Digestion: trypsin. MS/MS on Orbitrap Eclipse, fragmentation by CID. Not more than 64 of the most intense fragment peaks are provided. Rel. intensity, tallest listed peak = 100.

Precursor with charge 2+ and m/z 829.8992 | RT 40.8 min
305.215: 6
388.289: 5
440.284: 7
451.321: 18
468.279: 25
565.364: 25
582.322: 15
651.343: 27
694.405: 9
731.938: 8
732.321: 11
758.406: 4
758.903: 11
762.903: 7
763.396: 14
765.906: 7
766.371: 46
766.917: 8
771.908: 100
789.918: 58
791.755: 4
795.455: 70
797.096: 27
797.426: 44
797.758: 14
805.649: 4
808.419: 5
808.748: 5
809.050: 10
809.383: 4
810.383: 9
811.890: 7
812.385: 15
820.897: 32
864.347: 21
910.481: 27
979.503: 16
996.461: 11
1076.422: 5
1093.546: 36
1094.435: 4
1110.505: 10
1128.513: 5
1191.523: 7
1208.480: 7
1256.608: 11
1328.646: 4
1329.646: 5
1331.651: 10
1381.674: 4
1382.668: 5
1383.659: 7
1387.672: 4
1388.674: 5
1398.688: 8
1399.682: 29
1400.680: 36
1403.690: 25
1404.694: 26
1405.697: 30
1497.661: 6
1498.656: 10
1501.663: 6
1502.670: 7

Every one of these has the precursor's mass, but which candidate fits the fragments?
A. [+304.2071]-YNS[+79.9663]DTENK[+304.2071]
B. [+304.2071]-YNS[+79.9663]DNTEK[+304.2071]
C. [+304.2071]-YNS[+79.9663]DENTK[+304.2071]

A: [+304.2071]-YNS[+79.9663]DTENK[+304.2071].

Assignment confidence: 0.99
Fragment assignments: 305.22 = cleaved tag, 440.28 = a1, 451.32 = y1, 468.28 = b1, 565.36 = y2, 582.32 = b2, 651.34 = b3-H3PO4, 694.41 = y3, 766.37 = b4-H3PO4, 795.46 = y4, 820.90 = p-H2O(2+), 864.35 = b4, 910.48 = y5, 979.50 = y6-H3PO4, 996.46 = b6-H3PO4, 1076.42 = b6-H2O, 1093.55 = y7-H3PO4, 1094.44 = b6, 1110.51 = b7-H3PO4, 1191.52 = y7, 1208.48 = b7